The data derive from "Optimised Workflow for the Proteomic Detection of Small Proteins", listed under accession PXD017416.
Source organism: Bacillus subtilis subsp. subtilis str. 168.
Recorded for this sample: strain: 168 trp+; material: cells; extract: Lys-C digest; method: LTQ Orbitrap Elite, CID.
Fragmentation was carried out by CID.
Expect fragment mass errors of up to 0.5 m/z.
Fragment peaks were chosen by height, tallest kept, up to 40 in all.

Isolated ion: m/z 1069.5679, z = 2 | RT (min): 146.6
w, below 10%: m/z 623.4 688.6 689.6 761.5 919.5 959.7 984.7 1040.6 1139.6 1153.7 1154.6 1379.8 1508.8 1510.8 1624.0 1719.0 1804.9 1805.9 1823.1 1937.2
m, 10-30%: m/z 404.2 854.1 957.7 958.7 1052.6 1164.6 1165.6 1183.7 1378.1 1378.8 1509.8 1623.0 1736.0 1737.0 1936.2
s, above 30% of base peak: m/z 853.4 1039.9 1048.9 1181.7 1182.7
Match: (+43.01)-QFDISERYVPVMLISIGK
Conf.: 35%
Observed mass: 2137.121 Da
Assignments: y4 at 404.2, y7 at 761.5, y9 at 957.7, y12^2 at 688.6, y15^2 at 853.4, b7 at 919.5, b9 at 1181.7, b12 at 1508.8, b9-17 at 1164.6, b15-17 at 1804.9, a9 at 1153.7, b15-17 M+1 at 1805.9